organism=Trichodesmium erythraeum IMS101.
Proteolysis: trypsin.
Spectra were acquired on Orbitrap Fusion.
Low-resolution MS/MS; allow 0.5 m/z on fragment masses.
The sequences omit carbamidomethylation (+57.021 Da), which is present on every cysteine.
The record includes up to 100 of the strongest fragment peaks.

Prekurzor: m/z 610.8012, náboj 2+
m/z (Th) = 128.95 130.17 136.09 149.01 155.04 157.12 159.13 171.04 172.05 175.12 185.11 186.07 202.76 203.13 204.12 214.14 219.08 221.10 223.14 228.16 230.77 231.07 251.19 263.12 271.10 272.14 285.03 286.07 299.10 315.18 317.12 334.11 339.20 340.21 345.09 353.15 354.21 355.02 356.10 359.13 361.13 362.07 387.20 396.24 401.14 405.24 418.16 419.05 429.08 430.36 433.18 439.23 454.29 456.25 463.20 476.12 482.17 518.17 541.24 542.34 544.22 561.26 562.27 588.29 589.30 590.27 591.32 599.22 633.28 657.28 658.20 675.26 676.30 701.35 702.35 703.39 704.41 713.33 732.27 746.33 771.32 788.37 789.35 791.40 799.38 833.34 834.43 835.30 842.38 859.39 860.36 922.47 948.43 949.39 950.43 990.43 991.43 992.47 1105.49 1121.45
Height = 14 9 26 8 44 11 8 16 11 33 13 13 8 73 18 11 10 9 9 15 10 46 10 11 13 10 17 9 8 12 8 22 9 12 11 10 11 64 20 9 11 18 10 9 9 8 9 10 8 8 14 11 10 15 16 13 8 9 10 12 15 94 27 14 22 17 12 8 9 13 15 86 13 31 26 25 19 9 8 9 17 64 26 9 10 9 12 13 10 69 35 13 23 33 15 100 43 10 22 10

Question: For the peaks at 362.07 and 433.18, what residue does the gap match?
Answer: A difference of 71.11 is observed; it matches alanine (A), residue mass 71.04.

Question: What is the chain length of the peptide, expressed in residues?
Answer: 11 residues long.

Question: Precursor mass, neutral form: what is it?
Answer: With 1.00728 as the proton mass, (m/z − 1.00728) × 2 = 1219.588 Da.

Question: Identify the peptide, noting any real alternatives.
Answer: VMMAINPSAMR
Estimated probability: 99%
Alternatives: none

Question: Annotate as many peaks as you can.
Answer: y9+ 990.43; y5+ 561.26; y6+ 675.26; a2+ 203.13; y8+ 859.39; y7+ 788.37; b2+ 231.07; y9+ isotope 991.43; y8+ isotope 860.36; y1+ 175.12; y5+ isotope 562.27; y7+ isotope 789.35; a3+ 334.11; b3+ 362.07; y7-NH3+ 771.32; y5-NH3+ 544.22; b4+ 433.18; y6+ isotope 676.30; y6-H2O+ 657.28; y8-NH3+ 842.38; y10+ 1121.45; y3-H2O+ 359.13; y8++ 430.36

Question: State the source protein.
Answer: Sulfate adenylyltransferase (sat, Q111K4), residues 257 to 267.

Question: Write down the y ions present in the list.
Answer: y1, y5, y6, y7, y8, y9 and y10.